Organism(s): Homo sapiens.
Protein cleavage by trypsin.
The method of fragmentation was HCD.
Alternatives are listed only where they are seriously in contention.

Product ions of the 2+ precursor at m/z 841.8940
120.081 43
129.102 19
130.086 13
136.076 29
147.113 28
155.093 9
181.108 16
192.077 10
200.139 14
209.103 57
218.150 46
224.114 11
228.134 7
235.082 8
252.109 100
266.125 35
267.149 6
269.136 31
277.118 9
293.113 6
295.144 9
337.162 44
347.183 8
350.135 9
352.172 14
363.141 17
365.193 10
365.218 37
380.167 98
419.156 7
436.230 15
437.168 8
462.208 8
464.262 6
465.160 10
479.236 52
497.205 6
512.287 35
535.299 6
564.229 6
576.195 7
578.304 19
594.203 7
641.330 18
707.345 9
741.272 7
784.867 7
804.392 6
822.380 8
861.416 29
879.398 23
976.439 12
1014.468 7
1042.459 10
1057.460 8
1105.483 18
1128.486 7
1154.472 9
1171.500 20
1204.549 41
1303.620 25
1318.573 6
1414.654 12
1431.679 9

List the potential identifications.
[+43.0058]-AHQVVEDGYEFFAK, confident, 99%

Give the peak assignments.
ion	m/z
y1	147.113
y2	218.150
y3	365.218
y4	512.287
y5	641.330
y6	804.392
y7	861.416
y8	976.439
y9	1105.483
y10	1204.549
y11	1303.620
y12	1431.679
y13^2	784.867
b2	252.109
b3	380.167
b4	479.236
b5	578.304
b6	707.345
b7	822.380
b8	879.398
b9	1042.459
b10	1171.500
b11	1318.573
y1-H2O	129.102
y1-NH3	130.086
y2-H2O	200.139
y12-NH3	1414.654
b3-NH3	363.141
b4-NH3	462.208
b10-NH3	1154.472
a2	224.114
a3	352.172
a9	1014.468
int QV	228.134
int HQ	266.125
int FF-CO	267.149
int EF	277.118
int YE	293.113
int FF	295.144
int GYE	350.135
int HQV	365.193
int HQVV	464.262
int EDGY	465.160
int GYEF	497.205
imm F	120.081
imm Y	136.076

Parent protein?
Serine/threonine-protein phosphatase PP1-alpha catalytic subunit (PPP1CA, P62136), residues 247 to 260; it is shared, with other genes numbering 2.